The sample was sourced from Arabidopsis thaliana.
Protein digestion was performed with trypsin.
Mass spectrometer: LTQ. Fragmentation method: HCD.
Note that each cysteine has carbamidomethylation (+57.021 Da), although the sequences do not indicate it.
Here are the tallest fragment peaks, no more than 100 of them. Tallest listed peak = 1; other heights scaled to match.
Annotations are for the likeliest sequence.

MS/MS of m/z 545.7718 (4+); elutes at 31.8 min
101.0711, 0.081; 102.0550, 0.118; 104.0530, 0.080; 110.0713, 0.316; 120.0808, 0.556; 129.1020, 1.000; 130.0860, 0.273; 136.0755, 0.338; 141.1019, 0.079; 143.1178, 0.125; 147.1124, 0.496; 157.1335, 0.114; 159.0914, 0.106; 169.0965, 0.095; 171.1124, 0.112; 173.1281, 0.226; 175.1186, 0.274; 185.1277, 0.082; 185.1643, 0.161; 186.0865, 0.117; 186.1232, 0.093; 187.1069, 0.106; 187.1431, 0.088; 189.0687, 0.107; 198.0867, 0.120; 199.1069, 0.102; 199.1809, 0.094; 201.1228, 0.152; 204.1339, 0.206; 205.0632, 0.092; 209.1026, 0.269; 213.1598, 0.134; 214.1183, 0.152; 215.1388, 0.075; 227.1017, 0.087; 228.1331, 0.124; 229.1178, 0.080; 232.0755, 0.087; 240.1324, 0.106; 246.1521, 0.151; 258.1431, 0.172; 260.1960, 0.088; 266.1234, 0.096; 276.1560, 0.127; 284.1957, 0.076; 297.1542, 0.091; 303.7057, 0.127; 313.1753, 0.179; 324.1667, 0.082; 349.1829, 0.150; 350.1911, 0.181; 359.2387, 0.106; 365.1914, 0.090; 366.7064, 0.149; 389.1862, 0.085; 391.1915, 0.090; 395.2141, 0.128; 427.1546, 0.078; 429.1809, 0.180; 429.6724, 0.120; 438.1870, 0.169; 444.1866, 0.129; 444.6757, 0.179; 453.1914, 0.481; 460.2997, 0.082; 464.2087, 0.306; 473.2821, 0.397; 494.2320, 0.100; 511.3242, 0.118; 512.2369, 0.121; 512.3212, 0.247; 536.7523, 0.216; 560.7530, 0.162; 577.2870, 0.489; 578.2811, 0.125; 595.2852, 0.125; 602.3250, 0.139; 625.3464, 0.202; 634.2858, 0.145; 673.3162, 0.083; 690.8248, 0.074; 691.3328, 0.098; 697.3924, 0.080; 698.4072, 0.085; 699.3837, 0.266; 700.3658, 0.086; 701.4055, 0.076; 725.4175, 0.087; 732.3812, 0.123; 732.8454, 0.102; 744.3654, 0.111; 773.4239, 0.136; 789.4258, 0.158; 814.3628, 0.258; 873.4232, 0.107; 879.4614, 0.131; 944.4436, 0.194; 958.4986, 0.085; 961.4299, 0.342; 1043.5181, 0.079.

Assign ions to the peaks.
175.1186 y(1)
246.1521 y(2)
359.2387 y(3)
473.2821 y(4)
602.3250 y(5)
699.3837 y(6)
350.1911 y(6)^2
209.1026 b(2)
266.1234 b(3)
365.1914 b(4)
494.2320 b(5)
595.2852 b(6)
560.7530 b(11)^2
634.2858 b(12)^2
690.8248 b(13)^2
427.1546 internal DSSH
102.0550 Imm-E
110.0713 Imm-H
120.0808 Imm-F
691.3328 b(13)^2 M+1

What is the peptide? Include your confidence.
AHGVETVDSSHFITPENIAR
Reliability: 99%
Next best: n/a